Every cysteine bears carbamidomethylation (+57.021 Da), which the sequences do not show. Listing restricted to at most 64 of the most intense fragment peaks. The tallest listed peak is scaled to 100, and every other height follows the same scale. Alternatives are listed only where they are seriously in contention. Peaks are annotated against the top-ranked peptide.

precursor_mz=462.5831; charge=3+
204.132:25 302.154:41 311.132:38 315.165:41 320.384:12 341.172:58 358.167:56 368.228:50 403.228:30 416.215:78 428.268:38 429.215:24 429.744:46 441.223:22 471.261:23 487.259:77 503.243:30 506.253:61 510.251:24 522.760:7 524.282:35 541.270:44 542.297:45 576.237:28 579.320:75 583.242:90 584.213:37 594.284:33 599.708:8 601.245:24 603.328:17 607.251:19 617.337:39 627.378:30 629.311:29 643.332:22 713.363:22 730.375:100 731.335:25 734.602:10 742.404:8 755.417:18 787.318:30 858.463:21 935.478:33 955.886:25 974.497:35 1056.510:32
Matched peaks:
204.132,y2
416.215,y4
503.243,y5
730.375,y7
858.463,y8
429.744,y8++
487.259,y9++
522.760,y10++
579.320,y11++
510.251,b5-H2O
315.165,internal ADK
471.261,internal DKNI
ID: DILADKNISPDGK
Match probability: 99%
Elemental formula: C59H100N16O22
Calculated mass: 1384.7198 Da
Precursor error: +5.5 ppm
Matched intensity: 32%
Backbone bonds with an ion: 8 of 12
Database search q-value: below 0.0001
Species: Flavobacterium johnsoniae
Neutral mass: 1384.727 Da

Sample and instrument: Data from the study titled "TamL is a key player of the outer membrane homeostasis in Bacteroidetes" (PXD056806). This one is from Flavobacterium johnsoniae. Sample details: medium: CYE medium. Digest: trypsin. The experiment used timsTOF Pro as its mass spectrometer.